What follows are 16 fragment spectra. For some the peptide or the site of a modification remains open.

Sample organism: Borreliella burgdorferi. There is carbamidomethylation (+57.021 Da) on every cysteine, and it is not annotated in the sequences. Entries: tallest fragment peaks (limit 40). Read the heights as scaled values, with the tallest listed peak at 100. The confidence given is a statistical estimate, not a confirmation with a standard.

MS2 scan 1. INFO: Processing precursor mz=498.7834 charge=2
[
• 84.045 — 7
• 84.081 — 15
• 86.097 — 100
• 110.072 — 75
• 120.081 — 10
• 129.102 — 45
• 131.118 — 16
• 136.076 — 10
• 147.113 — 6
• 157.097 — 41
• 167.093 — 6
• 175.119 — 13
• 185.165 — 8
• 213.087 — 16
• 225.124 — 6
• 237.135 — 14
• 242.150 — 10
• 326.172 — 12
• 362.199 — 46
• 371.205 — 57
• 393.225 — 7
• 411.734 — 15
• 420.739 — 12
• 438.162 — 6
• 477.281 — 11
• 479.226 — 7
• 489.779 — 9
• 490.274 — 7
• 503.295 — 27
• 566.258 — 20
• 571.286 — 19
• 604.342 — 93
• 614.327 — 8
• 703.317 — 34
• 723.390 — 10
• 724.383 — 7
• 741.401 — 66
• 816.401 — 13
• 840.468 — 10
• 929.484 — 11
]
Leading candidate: (+42.01)-IVHTTLNR isolated at M+1 (highly likely, 90%)
Ion assignments: y1 = 175.119 | y4 = 503.295 | y5 = 604.342 | y6 = 741.401 | y6^2+ = 371.205 | y7 = 840.468 | y7^2+ = 420.739 | y6-H2O = 723.390 | y6-H2O^2+ = 362.199 | y7-H2O^2+ = 411.734 | int VH = 237.135 | Imm-L/I = 86.097 | Imm-H = 110.072 | y6-H2O isotope = 724.383

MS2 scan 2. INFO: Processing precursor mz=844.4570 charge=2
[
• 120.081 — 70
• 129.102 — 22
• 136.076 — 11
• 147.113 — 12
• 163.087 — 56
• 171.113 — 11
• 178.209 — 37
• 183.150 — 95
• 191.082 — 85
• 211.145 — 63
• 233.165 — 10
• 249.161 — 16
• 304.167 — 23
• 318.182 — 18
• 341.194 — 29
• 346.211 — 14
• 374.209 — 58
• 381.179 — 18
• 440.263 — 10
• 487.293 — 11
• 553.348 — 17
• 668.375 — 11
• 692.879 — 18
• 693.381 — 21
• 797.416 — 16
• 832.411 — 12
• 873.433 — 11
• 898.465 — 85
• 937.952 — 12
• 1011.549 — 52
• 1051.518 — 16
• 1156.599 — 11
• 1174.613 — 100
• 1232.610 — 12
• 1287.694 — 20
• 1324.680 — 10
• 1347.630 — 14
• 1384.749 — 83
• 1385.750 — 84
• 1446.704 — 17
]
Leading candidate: (+42.01)-FIPIYITEDLVGHK isolated at M+1 (almost certain, 99%)
Ion assignments: y1 = 147.113 | y3 = 341.194 | y4 = 440.263 | y5 = 553.348 | y6 = 668.375 | y7 = 797.416 | y8 = 898.465 | y9 = 1011.549 | y10 = 1174.613 | y11 = 1287.694 | y12 = 1384.749 | y12^2+ = 692.879 | y1-H2O = 129.102 | y10-H2O = 1156.599 | b12-H2O = 1385.750 | int IP-CO = 183.150 | int IP = 211.145 | int PIY = 374.209 | int IPIY = 487.293 | Imm-F = 120.081 | Imm-Y = 136.076 | y12^2+ isotope = 693.381

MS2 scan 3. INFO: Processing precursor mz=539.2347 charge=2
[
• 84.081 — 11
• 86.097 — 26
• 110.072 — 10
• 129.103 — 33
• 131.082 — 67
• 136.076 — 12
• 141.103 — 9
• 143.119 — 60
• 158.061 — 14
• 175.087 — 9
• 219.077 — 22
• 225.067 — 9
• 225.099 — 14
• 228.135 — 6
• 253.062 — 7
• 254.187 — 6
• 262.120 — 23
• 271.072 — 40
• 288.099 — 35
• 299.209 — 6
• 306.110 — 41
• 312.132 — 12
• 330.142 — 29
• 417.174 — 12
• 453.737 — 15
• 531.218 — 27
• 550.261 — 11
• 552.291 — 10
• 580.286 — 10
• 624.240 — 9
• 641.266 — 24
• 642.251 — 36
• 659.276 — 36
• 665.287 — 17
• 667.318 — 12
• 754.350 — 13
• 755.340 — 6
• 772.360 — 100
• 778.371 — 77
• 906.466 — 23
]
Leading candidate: unidentified

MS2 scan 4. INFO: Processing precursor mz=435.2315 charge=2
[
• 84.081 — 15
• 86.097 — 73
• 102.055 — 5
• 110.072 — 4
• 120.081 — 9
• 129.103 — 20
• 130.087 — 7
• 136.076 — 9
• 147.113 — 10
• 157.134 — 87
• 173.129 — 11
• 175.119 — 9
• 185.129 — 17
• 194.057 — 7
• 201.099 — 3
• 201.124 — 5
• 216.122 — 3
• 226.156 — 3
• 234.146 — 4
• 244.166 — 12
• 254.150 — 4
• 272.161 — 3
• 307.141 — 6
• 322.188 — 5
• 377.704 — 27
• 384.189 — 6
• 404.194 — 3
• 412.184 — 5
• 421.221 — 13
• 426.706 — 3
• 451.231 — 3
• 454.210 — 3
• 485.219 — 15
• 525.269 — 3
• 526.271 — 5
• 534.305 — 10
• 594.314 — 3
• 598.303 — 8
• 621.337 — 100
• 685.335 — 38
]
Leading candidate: AISLYM(+15.99)R (almost certain, 99%)
Ion assignments: y1 = 175.119 | y3 = 485.219 | y4 = 598.303 | y5 = 685.335 | b2 = 185.129 | b3 = 272.161 | y3-CH4SO = 421.221 | y4-CH4SO = 534.305 | y5-CH4SO = 621.337 | b3-H2O = 254.150 | a2 = 157.134 | a3 = 244.166 | int IS-CO = 173.129 | int IS = 201.124 | Imm-L/I = 86.097 | Imm-Y = 136.076

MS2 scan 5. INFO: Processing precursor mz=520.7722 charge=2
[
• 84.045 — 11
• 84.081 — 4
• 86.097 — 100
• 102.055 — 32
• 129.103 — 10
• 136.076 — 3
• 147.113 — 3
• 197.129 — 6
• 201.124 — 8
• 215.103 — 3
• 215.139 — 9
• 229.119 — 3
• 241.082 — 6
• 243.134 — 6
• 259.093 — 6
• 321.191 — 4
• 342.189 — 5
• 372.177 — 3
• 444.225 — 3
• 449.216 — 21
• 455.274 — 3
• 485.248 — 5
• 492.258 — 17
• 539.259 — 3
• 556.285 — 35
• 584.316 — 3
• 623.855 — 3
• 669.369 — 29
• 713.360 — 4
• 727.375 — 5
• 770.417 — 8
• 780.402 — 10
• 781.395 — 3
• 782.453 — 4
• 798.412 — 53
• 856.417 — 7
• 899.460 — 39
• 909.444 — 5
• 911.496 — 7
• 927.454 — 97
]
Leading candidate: ELEN(+0.98)IFFK (highly likely, 85%); something unlisted (less likely, 15%)
Ion assignments: y1 = 147.113 | y5 = 669.369 | y6 = 798.412 | y7 = 911.496 | b2 = 243.134 | b3 = 372.177 | y1-H2O = 129.103 | y6-H2O = 780.402 | y6-NH3 = 781.395 | a1 = 102.055 | a2 = 215.139 | int N(+0.98)I-CO = 201.124 | int N(+0.98)I = 229.119 | Imm-E-H2O = 84.045 | Imm-K-NH3 = 84.081 | Imm-L/I = 86.097

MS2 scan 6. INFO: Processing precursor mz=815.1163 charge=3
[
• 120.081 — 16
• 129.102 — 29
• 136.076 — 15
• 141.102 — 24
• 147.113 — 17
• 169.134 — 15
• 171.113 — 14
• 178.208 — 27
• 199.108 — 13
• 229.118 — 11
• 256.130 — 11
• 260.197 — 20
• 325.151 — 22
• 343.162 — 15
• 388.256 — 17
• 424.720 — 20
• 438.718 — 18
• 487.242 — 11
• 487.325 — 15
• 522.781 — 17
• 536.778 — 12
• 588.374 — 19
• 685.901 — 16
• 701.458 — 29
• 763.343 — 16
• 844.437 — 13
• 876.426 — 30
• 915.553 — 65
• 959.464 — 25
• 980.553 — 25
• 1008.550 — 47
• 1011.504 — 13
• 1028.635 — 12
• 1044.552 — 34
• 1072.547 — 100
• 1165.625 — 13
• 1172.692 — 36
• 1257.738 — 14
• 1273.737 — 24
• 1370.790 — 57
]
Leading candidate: LN(+0.98)GTSM(+15.99)RVPVPTGSIVDLTVQLK isolated at M+1 (almost certain, 99%)
Ion assignments: y1 = 147.113 | y2 = 260.197 | y3 = 388.256 | y4 = 487.325 | y5 = 588.374 | y6 = 701.458 | y8 = 915.553 | y9 = 1028.635 | y11 = 1172.692 | y12 = 1273.737 | y13 = 1370.790 | y13^2+ = 685.901 | b2 = 229.118 | b8 = 876.426 | b8^2+ = 438.718 | b9^2+ = 487.242 | b10 = 1072.547 | b10^2+ = 536.778 | y1-H2O = 129.102 | b10-CH4SO = 1008.550 | a10 = 1044.552 | int PT-CO = 171.113 | int PT = 199.108 | int PTG = 256.130 | int PTGS = 343.162

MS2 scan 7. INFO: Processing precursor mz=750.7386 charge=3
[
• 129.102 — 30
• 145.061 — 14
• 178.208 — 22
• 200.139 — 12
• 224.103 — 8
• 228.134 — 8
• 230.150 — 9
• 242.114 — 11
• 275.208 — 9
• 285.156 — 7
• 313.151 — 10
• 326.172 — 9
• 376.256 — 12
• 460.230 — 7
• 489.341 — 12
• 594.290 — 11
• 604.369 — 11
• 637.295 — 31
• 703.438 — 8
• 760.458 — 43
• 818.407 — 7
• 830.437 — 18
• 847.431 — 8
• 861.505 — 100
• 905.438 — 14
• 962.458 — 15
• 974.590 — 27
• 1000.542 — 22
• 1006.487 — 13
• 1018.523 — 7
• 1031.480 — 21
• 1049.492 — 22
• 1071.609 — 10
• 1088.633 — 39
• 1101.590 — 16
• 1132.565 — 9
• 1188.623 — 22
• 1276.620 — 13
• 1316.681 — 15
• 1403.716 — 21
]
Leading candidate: no peptide assigned

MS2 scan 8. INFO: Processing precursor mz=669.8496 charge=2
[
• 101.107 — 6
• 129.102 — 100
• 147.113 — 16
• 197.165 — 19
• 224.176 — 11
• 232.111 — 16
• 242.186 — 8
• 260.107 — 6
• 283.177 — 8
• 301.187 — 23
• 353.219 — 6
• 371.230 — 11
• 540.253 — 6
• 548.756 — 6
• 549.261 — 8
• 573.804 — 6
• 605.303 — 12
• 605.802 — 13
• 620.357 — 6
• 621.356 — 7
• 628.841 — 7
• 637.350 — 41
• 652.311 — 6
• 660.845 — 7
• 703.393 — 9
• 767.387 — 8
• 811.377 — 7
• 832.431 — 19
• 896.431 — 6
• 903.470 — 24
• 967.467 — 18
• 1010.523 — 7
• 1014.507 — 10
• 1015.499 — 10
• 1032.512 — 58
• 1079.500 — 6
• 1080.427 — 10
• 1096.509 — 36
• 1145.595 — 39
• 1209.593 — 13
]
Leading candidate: KIEAEM(+15.99)RYPGK isolated at M+1 (almost certain, 99%)
Ion assignments: y1 = 147.113 | y3 = 301.187 | y5 = 620.357 | y6 = 767.387 | y7 = 896.431 | y8 = 967.467 | y9 = 1096.509 | y9^2+ = 548.756 | y10 = 1209.593 | y10^2+ = 605.303 | b2 = 242.186 | b3 = 371.230 | y1-H2O = 129.102 | y3-H2O = 283.177 | y6-CH4SO = 703.393 | y7-CH4SO = 832.431 | y8-CH4SO = 903.470 | y9-CH4SO = 1032.512 | y10-CH4SO = 1145.595 | b2-H2O = 224.176 | b3-H2O = 353.219 | a1 = 101.107 | precursor-CH4SO^2+ = 637.350 | y9^2+ isotope = 549.261 | y10^2+ isotope = 605.802 | y5 isotope = 621.356

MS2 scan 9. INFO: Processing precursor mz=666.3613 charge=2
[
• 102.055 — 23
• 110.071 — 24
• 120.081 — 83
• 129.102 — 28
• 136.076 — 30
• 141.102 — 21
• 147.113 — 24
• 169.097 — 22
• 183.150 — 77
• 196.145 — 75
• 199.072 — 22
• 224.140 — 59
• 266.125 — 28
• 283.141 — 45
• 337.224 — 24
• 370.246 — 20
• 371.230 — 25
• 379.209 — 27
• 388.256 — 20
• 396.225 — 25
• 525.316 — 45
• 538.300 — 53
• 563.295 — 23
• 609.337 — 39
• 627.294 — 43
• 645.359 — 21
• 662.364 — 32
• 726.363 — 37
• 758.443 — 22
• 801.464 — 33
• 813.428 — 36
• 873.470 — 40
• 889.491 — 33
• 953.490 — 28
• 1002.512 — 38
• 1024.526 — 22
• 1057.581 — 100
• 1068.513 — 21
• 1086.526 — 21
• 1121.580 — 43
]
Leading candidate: not identified

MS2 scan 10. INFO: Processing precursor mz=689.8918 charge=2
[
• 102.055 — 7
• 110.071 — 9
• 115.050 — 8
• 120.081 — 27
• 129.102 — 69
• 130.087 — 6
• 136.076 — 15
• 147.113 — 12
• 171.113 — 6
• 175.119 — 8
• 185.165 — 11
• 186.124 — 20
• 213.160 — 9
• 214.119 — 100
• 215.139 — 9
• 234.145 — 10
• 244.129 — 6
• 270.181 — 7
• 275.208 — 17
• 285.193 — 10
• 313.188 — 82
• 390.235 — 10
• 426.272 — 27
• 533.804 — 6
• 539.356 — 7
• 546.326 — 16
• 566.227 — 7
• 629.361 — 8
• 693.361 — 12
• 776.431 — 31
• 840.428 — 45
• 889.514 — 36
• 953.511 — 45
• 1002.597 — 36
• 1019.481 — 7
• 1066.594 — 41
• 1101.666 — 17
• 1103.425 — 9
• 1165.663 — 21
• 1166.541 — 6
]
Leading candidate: (+42.01)-AVVLLFM(+15.99)GVDKK isolated at M+1 (highly likely, 90%)
Ion assignments: y1 = 147.113 | y2 = 275.208 | y3 = 390.235 | y5 = 546.326 | y6 = 693.361 | y7 = 840.428 | y8 = 953.511 | y9 = 1066.594 | y9^2+ = 533.804 | y10 = 1165.663 | y1-H2O = 129.102 | y1-NH3 = 130.087 | y6-CH4SO = 629.361 | y7-CH4SO = 776.431 | y8-CH4SO = 889.514 | y9-CH4SO = 1002.597 | y10-CH4SO = 1101.666 | Imm-F = 120.081

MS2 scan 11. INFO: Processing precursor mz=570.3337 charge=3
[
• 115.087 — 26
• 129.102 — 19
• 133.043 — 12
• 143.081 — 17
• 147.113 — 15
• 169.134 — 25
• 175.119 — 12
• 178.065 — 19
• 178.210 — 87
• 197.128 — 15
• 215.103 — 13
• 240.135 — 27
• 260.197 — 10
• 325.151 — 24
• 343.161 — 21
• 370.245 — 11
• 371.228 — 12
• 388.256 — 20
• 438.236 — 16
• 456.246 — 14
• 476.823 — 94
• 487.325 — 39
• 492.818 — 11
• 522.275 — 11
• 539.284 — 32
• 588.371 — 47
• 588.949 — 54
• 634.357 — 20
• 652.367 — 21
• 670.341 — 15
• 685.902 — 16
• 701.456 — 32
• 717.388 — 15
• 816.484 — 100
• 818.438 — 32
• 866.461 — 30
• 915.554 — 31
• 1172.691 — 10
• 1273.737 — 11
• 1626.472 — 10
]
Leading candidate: (+42.01)-VPVPTGSIVDLTVQLK isolated at M+1 (almost certain, 99%)
Ion assignments: y1 = 147.113 | y2 = 260.197 | y3 = 388.256 | y4 = 487.325 | y5 = 588.371 | y6 = 701.456 | y7 = 816.484 | y8 = 915.554 | y11 = 1172.691 | y12 = 1273.737 | y13^2+ = 685.902 | y1-H2O = 129.102 | y3-H2O = 370.245 | y3-NH3 = 371.228 | int PTGS = 343.161 | int PTGSI = 456.246 | int PVPTGS = 539.284

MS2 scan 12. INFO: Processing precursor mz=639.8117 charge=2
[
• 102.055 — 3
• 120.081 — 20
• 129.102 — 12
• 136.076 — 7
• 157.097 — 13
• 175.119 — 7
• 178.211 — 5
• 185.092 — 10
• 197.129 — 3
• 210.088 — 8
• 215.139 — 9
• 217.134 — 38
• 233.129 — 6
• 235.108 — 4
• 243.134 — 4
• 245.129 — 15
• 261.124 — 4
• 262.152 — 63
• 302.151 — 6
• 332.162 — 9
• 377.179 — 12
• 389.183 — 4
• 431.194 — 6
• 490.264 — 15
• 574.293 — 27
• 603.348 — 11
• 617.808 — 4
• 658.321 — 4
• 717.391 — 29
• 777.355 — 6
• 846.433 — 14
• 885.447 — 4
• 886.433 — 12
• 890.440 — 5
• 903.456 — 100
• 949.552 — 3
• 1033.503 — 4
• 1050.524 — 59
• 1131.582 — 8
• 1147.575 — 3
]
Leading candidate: (+42.01)-SPFGENLLDSR isolated at M+2 (highly likely, 90%)
Ion assignments: y1 = 175.119 | y2 = 262.152 | y3 = 377.179 | y4 = 490.264 | y5 = 603.348 | y6 = 717.391 | y7 = 846.433 | y8 = 903.456 | y9 = 1050.524 | y10 = 1147.575 | y10^2+ = 574.293 | b4 = 431.194 | y8-H2O = 885.447 | y8-NH3 = 886.433 | y9-NH3 = 1033.503 | a1 = 102.055 | int PF-CO = 217.134 | int PF = 245.129 | int PFG = 302.151 | int PFGENL = 658.321 | Imm-F = 120.081

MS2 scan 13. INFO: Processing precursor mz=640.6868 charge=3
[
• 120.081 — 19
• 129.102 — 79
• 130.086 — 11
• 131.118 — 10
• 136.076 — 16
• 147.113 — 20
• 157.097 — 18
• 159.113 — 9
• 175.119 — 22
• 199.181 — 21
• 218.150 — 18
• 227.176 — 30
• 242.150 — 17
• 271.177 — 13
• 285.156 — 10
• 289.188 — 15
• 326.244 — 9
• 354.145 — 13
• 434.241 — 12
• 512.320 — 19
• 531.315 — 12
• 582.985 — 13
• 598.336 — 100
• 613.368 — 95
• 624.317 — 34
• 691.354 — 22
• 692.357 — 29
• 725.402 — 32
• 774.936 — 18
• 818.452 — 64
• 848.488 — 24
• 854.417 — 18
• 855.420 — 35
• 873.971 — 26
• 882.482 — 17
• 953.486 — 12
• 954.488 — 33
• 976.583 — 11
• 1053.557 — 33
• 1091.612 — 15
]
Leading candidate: (+42.01)-LQSVTEKDKGFIELAAK isolated at M+1 (highly likely, 95%)
Ion assignments: y1 = 147.113 | y2 = 218.150 | y3 = 289.188 | y5 = 531.315 | y8 = 848.488 | y9 = 976.583 | y10 = 1091.612 | y13^2+ = 725.402 | y14^2+ = 774.936 | y15^2+ = 818.452 | y16^2+ = 882.482 | y1-H2O = 129.102 | y1-NH3 = 130.086 | y3-H2O = 271.177 | y16-NH3^2+ = 873.971 | b9-H2O = 1053.557 | Imm-F = 120.081

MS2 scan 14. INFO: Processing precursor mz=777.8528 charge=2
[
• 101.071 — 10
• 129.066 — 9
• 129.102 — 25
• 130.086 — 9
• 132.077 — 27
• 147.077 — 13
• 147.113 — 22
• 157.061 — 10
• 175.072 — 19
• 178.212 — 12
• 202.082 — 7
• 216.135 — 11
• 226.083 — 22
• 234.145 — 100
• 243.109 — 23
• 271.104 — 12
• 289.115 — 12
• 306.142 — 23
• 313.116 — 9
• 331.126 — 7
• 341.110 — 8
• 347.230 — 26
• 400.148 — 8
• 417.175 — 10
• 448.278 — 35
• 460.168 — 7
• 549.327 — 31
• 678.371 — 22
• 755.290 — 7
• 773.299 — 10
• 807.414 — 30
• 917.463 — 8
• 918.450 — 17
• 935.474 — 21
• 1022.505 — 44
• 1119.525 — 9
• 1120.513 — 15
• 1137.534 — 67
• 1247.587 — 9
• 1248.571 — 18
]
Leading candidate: unidentified

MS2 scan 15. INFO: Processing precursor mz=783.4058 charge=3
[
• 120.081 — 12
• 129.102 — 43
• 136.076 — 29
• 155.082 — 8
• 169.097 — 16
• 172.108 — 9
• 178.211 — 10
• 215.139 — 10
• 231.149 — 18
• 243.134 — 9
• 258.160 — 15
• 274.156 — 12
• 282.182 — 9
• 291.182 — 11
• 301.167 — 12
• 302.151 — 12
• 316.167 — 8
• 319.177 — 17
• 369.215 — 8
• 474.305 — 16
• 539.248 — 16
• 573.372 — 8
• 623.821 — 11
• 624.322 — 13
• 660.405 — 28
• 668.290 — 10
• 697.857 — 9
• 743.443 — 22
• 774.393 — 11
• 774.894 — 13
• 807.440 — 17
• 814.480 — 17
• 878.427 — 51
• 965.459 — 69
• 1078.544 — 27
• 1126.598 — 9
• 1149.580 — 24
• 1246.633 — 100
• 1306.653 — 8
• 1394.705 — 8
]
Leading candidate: unidentified

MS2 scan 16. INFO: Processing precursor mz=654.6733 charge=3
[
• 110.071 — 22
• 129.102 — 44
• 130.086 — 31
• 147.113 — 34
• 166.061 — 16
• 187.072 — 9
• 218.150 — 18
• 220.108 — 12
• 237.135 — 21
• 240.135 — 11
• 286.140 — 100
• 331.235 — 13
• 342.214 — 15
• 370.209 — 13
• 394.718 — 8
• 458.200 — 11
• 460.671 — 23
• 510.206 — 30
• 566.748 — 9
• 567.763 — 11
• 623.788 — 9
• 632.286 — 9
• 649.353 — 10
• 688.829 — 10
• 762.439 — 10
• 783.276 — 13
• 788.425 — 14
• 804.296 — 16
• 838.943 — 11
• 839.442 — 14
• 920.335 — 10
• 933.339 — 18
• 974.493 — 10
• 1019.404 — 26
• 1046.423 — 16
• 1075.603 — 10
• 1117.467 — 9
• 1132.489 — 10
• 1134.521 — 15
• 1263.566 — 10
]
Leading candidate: none found